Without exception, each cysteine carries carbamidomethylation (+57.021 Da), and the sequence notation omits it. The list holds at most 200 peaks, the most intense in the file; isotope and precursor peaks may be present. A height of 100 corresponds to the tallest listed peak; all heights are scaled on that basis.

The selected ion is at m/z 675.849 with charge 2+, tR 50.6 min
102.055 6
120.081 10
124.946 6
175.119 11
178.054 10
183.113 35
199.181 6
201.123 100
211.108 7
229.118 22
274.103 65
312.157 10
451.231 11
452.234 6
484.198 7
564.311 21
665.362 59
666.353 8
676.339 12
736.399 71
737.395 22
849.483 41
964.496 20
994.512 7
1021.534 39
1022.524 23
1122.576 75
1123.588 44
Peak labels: 175.12 y1 | 451.23 y3 | 564.31 y4 | 665.36 y5 | 736.40 y6 | 849.48 y7 | 1021.53 y9 | 1122.58 y10 | 229.12 b2 | 211.11 b2-H2O | 312.16 b3-H2O | 484.20 b5-H2O | 102.06 a1 | 201.12 a2 | 274.10 int(TGD) | 120.08 imm(F) | 452.23 y3 isotope | 1123.59 y10 isotope
Rank 1: EVTGDLATLFER (0.99)
PTMs: none
Matched intensity: 80%
From protein: Maltooligosyl trehalose synthase (RAM_13175, A0A9R0NV42)
Order not shown by the fragments: E1-V2, G4-D5, F10-E11

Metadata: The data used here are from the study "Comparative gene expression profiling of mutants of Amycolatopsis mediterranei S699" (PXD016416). The sample was obtained from Amycolatopsis mediterranei S699. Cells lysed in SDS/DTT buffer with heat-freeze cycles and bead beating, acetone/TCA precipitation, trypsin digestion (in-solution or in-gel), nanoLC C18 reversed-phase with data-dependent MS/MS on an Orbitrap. Digestion protease: trypsin. Instrument for these spectra: Q Exactive.